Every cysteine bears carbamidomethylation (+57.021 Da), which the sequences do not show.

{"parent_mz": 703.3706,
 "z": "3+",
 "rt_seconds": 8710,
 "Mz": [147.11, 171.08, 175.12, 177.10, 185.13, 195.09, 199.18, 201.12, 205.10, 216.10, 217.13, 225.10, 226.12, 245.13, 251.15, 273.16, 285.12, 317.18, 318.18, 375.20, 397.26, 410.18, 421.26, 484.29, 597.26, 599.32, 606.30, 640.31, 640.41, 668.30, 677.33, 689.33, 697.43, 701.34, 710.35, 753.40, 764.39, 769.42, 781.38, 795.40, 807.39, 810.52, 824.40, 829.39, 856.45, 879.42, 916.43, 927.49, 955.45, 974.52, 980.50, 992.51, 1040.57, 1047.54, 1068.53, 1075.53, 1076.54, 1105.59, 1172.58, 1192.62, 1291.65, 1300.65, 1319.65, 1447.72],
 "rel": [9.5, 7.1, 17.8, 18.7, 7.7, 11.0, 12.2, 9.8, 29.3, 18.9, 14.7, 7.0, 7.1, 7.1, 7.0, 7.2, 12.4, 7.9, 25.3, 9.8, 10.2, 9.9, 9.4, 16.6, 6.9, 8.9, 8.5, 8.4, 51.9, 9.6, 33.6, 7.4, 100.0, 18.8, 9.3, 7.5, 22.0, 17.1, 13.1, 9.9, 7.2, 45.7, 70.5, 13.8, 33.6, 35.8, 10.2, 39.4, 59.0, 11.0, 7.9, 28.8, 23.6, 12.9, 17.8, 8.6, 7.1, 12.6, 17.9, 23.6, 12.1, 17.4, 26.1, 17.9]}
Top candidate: GHQSPVAFMIIASGLDSHLK 99%
Modified residues: none | Precursor error: +0.7 ppm | Matched intensity: 35% | Bonds covered: 14 of 19 | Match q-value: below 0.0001 | Residues the ladder does not order: G1-H2, Q3-S4, P5-V6, G14-L15, H18-L19
Interpreted peaks: 824.40 [b8] | 955.45 [b9] | 927.49 [y9] | 856.45 [y8] | 677.33 [b7] | 318.18 [internal-VAF] | 1040.57 [y10] | 216.10 [internal-ASG] | 1068.53 [b10] | 769.42 [y7] | 484.29 [y4] | 195.09 [b2] | 397.26 [y3] | 410.18 [b4] | 147.11 [y1] | 599.32 [y5] | 606.30 [b6]

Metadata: Source organism: Schistosoma mansoni. The sample: material: male head; time: adult, 45 days after mouse infection; sex: male. Proteins were subjected to digestion with trypsin.